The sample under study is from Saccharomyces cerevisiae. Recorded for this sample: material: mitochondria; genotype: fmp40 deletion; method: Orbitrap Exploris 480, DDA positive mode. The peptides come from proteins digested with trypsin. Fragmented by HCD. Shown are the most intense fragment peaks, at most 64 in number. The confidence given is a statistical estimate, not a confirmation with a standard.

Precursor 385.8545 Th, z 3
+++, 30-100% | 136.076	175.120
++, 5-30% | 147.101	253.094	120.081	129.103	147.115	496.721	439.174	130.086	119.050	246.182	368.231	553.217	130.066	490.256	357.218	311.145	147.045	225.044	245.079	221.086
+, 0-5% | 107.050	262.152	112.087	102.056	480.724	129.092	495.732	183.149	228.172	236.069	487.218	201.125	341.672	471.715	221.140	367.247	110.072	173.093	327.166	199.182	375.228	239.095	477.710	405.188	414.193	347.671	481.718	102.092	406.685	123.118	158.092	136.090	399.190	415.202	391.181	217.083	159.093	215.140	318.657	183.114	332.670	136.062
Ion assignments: 147.115 [y1 +K] | 246.182 [y2 +V] | 375.228 [y3 +E] | 490.256 [y4 +D] | 253.094 [b2 +DH] | 439.174 [b3 +W] | 553.217 [b4 +N] | 129.103 [y1-18] | 130.086 [y1-17] | 228.172 [y2-18] | 357.218 [y3-18] | 102.056 [immonium E] | 110.072 [immonium H] | 159.093 [immonium W]
Proposed peptide: DHWNLDEVK [very strong]
Mods: none | Elemental formula: C51H74N14O17 | Share of listed intensity explained: 24% | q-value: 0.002 | Species: Saccharomyces cerevisiae | Neutral mass: 1154.542 Da | Order not fixed by the main ion series: D1-H2